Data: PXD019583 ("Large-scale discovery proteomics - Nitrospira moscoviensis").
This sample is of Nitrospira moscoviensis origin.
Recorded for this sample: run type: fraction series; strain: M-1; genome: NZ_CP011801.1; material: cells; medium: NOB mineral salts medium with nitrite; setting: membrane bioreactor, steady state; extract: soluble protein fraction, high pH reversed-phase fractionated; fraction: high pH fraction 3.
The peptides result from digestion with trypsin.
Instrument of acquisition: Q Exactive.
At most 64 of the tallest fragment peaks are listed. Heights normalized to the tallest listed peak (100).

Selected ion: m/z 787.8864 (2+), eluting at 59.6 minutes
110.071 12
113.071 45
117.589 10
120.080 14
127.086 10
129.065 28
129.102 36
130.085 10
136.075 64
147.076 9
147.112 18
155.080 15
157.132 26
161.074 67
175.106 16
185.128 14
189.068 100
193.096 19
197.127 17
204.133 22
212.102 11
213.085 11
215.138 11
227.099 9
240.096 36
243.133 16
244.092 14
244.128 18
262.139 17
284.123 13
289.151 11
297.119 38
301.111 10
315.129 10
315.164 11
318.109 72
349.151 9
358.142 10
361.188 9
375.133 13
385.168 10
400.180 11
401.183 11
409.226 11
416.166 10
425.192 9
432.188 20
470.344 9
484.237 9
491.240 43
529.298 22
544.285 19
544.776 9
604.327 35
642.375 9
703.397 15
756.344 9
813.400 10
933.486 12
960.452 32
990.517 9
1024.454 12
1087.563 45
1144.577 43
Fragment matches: 147.11 y1, 204.13 y2, 491.24 y5, 604.33 y6, 703.40 y7, 933.49 y9, 990.52 y10, 1087.56 y11, 544.29 y11(2+), 1144.58 y12, 189.07 b2, 318.11 b3, 129.10 y1-18, 130.09 y1-17, 315.16 y3-18, 161.07 a2, 212.10 int(GPG), 385.17 int(PGTE), 484.24 int(PGTEV)
Possible sequences: {"GMEIGPGTEVLSAEGK": "99%"}
Mods: none
Formula: C66H111N17O25S
Precursor error: -4.8 ppm
Explained intensity: 44%
Backbone bonds with an ion: 11 of 15
Species: Nitrospira moscoviensis